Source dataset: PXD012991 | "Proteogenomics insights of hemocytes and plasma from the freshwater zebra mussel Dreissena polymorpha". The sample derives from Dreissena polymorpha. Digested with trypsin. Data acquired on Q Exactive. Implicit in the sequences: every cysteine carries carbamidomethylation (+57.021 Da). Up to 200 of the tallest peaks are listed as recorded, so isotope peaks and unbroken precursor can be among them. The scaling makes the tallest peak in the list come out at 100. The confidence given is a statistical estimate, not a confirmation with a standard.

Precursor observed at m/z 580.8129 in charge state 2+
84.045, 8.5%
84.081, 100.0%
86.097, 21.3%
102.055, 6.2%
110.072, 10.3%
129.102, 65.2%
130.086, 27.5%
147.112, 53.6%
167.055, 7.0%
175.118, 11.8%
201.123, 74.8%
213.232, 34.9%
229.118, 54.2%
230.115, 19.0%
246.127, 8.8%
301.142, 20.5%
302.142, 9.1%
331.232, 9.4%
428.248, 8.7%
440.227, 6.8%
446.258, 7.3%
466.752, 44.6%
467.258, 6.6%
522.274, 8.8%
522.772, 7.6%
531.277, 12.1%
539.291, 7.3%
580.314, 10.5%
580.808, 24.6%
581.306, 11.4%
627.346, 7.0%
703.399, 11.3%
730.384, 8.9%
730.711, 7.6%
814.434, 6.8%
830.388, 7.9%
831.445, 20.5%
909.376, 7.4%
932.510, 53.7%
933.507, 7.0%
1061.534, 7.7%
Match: VETQEKDALK (near certain)
Chemical formula: C49H85N13O19 | Calculated monoisotopic mass: 1159.6085 Da | Error: +2.4 ppm | Matched intensity: 81% | Organism: Dreissena polymorpha | Neutral mass: 1159.611 Da | Residues whose order the peaks leave open: E5-K6, A8-L9
Peak annotations: E-H2O immonium at 84.045, K-NH3 immonium at 84.081, L/I immonium at 86.097, E immonium at 102.055, y(1)-H2O+ at 129.102, y(1)-NH3+ at 130.086, y(1)+ at 147.112, a(2)+ at 201.123, b(2)+ at 229.118, int(TQ) at 230.115, y(3)+ at 331.232, y(4)-H2O+ at 428.248, y(4)+ at 446.258, y(8)++ at 466.752, y(9)-H2O++ at 522.274, y(9)-H2O++ isotope at 522.772, y(9)++ at 531.277, precursor++ at 580.808, precursor++ isotope at 581.306, y(6)+ at 703.399, y(7)-NH3+ at 814.434, b(7)+ at 830.388, y(7)+ at 831.445, y(8)+ at 932.510, y(8)+ isotope at 933.507, y(9)+ at 1061.534